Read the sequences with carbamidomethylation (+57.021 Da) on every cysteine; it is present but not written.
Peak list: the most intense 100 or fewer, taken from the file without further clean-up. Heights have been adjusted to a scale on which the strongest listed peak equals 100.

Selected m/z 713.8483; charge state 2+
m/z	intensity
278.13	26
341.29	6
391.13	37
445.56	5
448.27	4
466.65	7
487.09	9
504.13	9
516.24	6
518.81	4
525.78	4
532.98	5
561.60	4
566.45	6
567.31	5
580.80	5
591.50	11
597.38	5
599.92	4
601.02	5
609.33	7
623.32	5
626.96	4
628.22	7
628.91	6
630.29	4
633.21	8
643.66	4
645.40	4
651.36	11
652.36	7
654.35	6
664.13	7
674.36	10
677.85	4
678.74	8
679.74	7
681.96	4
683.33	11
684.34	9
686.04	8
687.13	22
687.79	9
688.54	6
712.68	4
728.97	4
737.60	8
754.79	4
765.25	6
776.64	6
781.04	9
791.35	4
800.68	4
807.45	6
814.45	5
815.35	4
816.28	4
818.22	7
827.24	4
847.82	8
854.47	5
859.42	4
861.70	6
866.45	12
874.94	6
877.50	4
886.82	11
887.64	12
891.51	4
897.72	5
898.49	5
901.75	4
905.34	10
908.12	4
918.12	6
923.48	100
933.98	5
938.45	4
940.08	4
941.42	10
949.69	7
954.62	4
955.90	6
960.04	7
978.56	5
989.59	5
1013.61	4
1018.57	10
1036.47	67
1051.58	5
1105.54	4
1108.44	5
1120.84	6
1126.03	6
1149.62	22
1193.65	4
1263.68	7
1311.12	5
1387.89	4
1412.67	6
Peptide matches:
1. YNILGTNT[+27.9949]IM[+15.9949]DK (75%)
2. other (25%)
Neutral mass: 1425.682 Da
Assignments:
* 278.13 = b2
* 391.13 = b3
* 504.13 = b4 or y4-H2O
* 645.40 = b6-NH3
* 651.36 = y5
* 866.45 = y7
* 877.50 = a8
* 905.34 = b8 or y8-H2O
* 923.48 = y8
* 1018.57 = b9
* 1036.47 = y9
* 1149.62 = y10

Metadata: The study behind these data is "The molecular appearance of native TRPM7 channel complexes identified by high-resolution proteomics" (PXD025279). Digestion enzyme: trypsin. Instrument: LTQ Orbitrap Elite. MS2 resolution: low (0.5 m/z tolerance).